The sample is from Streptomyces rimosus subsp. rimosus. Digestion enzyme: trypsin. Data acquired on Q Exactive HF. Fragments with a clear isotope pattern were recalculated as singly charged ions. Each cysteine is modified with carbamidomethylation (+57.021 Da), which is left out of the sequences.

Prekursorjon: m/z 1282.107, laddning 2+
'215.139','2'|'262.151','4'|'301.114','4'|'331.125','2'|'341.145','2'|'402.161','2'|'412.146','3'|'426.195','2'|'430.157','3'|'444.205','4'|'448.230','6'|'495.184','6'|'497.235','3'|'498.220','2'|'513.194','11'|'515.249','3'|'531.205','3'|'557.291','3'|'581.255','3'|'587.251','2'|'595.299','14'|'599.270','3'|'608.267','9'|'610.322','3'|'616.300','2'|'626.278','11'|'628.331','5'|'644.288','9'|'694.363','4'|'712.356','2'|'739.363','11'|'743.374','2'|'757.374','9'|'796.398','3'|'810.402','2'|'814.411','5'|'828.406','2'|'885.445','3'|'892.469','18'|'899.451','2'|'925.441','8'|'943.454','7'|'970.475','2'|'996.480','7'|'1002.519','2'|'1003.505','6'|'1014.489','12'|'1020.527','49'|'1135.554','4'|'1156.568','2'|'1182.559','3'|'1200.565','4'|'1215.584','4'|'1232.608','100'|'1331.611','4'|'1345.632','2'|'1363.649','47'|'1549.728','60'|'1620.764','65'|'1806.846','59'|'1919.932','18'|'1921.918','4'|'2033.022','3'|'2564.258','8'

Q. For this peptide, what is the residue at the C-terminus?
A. That is arginine (R).

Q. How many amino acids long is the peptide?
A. 22 residues long.

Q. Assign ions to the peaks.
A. y2 at 262.151 | y3 at 448.230 | y4 at 595.299 | y5 at 694.363 | y7 at 892.469 | y8 at 1020.527 | y9 at 1135.554 | y10 at 1232.608 | y11 at 1363.649 | y12 at 1549.728 | y13 at 1620.764 | y14 at 1806.846 | y15 at 1919.932 | y16 at 2033.022 | b5 at 430.157 | b6 at 531.205 | b7 at 644.288 | b8 at 757.374 | b9 at 943.454 | b10 at 1014.489 | b11 at 1200.565 | b12 at 1331.611 | y8-H2O at 1002.519 | y8-NH3 at 1003.505 | y10-NH3 at 1215.584 | y11-H2O at 1345.632 | b5-H2O at 412.146 | b6-H2O at 513.194 | b7-H2O at 626.278 | b8-H2O at 739.363 | b9-H2O at 925.441 | b10-H2O at 996.480 | b11-H2O at 1182.559 | a5 at 402.161 | TL internal at 215.139 | AGGD internal at 301.114 | GGDT internal at 331.125 | PDQ internal at 341.145 | WAW internal at 444.205 | LWAW internal at 557.291

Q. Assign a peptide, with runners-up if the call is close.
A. EAGGDTLLWAWMPDQPTVFWSR
How sure: secure, 99%
Alternatives: none close

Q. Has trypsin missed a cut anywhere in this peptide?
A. Count: 0.